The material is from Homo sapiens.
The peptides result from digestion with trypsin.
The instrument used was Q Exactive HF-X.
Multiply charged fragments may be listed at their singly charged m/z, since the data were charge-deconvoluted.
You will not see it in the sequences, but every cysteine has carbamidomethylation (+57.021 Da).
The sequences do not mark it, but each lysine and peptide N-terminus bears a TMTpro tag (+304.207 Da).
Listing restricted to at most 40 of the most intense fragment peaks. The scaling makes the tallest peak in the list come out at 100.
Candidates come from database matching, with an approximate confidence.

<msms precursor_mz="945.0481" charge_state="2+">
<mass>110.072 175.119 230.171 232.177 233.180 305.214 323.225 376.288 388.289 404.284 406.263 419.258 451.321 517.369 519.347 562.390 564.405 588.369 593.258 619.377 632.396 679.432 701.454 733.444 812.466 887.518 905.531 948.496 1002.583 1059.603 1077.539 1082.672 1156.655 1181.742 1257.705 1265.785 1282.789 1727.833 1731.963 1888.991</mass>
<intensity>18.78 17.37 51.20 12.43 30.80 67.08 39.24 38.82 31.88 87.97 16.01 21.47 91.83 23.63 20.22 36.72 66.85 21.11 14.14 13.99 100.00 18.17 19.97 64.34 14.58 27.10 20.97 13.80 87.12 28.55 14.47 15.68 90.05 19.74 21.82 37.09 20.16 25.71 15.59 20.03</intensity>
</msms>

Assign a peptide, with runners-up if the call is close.
VLDTPGPPQ(+0.98)DLK
Reliability: secure, 98%

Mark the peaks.
305.214 → intact tag
376.288 → a1+
404.284 → b1+
451.321 → y1+
517.369 → b2+
564.405 → y2+
593.258 → int PGPPQ(+0.98)D
632.396 → b3+
679.432 → y3+
733.444 → b4+
887.518 → b6+
905.531 → y5+
1002.583 → y6+
1059.603 → y7+
1156.655 → y8+
1257.705 → y9+

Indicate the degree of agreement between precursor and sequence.
Theoretical m/z = 945.0474, thus error = +0.7 ppm.

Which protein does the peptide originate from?
Titin (TTN, Q8WZ42), residues 22875 to 22886.

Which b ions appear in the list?
b1, b2, b3, b4 and b6.

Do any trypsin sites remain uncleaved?
It has none.